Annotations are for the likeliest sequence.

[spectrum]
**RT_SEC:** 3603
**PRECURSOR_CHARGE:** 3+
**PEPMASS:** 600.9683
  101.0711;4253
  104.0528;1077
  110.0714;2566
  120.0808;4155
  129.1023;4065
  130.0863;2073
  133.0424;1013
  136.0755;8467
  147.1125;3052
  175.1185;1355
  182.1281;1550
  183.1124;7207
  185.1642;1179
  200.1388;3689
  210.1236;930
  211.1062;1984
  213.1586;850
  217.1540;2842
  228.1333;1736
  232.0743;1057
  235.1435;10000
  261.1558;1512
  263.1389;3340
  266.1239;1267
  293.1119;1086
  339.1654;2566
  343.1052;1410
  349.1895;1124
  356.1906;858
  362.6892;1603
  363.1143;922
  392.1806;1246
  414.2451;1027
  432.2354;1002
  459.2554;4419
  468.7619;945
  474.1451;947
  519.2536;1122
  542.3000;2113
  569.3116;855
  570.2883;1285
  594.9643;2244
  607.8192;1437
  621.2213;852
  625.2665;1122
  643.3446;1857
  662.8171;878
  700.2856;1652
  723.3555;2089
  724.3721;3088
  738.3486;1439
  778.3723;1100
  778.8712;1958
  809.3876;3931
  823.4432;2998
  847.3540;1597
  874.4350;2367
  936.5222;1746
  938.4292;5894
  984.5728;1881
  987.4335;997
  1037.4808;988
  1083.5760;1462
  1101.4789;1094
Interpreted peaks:
  101.0711 a1
  104.0528 imm(M)
  110.0714 imm(H)
  120.0808 imm(F)
  129.1023 y1-H2O
  130.0863 y1-NH3
  133.0424 imm(C(cam))
  147.1125 y1
  185.1642 IV-CO internal
  200.1388 a2
  210.1236 b2-H2O
  211.1062 b2-NH3
  213.1586 IV internal
  228.1333 b2
  232.0743 C(+57.02)A internal
  261.1558 y2
  266.1239 HQ internal
  339.1654 b3-NH3
  356.1906 b3
  362.6892 y6²⁺
  363.1143 C(+57.02)AM internal
  459.2554 y4
  468.7619 y8²⁺
  542.3000 y9²⁺
  569.3116 y5-H2O
  570.2883 y5-NH3
  594.9643 precursor-H2O³⁺
  607.8192 y10²⁺
  643.3446 y11²⁺
  662.8171 b11-H2O²⁺
  700.2856 b6-H2O
  723.3555 y12²⁺
  724.3721 y6
  778.3723 y13-H2O²⁺
  778.8712 y13-NH3²⁺
  823.4432 y7
  847.3540 b7-H2O
  936.5222 y8
Peptide: QVQC(+57.02)AMFIVHQPTNK
Assignment confidence: 0.99
Next best: none
Modified residues: carbamidomethylation on C4; Explained intensity: 53%; Backbone bonds with an ion: 11 of 14; Source protein: Ribulose bisphosphate carboxylase small subunit, chloroplastic (RBCS, A0A2R6WBM0); Position in protein: 240-254; Taxon: Marchantia polymorpha; Precursor neutral mass: 1799.883 Da; Residues the ladder does not order: Q1-V2, H10-Q11, P12-T13

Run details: The sample derives from Marchantia polymorpha. Sample details: run type: fraction series; material: thallus with rhizoids; pooled conditions: Tak-1, Tak-2, Mpfer-1, Mpmri-1; extract: strong cation exchange fractionation; fraction: SCX fraction 6. Digest: trypsin. MS/MS on Q Exactive Plus, fragmentation by HCD.